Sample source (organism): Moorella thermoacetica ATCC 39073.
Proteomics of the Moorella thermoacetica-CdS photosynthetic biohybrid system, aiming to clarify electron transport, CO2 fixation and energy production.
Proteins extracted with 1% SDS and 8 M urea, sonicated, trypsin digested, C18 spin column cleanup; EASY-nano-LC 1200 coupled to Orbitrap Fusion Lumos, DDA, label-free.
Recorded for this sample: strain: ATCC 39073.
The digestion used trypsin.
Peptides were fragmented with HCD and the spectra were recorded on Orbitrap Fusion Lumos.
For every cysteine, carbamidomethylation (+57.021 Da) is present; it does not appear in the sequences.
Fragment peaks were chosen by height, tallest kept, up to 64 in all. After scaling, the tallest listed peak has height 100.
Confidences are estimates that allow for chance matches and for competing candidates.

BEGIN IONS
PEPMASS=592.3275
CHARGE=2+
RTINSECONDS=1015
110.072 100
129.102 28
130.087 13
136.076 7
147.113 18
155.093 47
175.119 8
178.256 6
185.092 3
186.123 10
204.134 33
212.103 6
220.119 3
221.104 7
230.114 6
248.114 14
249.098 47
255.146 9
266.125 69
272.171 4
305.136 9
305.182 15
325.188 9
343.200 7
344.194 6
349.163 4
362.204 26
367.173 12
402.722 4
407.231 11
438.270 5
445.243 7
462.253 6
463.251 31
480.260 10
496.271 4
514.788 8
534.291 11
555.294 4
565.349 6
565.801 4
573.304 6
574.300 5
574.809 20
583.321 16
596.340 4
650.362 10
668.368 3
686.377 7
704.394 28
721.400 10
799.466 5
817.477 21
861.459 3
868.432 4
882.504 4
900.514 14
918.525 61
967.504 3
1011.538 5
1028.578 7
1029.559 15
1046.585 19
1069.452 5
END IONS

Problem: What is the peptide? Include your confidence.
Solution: HQTLLGATGTGK, probability 0.99

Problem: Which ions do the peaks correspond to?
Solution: immonium H = 110.072 | b2 = 266.125 | y10 = 918.525 | b2-NH3 = 249.098 | y2 = 204.134 | y5 = 463.251 | y1-H2O = 129.102 | y8 = 704.394 | y4 = 362.204 | y9 = 817.477 | y11 = 1046.585 | y1 = 147.113 | p-H2O^2 = 583.321 | y11-NH3 = 1029.559 | y3 = 305.182 | b2-H2O = 248.114 | y10-H2O = 900.514 | y1-NH3 = 130.087 | b3 = 367.173 | y6 = 534.291 | b7 = 721.400 | b6 = 650.362 | b4 = 480.260 | y2-H2O = 186.123 | int(QTL-H2O) = 325.188 | y11-H2O^2 = 514.788 | y5-H2O = 445.243 | y11-H2O = 1028.578 | y8-H2O = 686.377 | int(QTL) = 343.200 | y7-H2O = 573.304 | y4-H2O = 344.194 | int(QT) = 230.114 | int(QT-H2O) = 212.103 | y9-H2O = 799.466 | b3-H2O = 349.163 | b8-H2O^2 = 402.722 | b9-H2O = 861.459

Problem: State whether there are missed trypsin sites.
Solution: Missed cleavages: none.

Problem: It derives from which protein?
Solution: UvrABC system protein B (uvrB, Q2RLV3), residues 33 to 44 (shared; other genes: 1).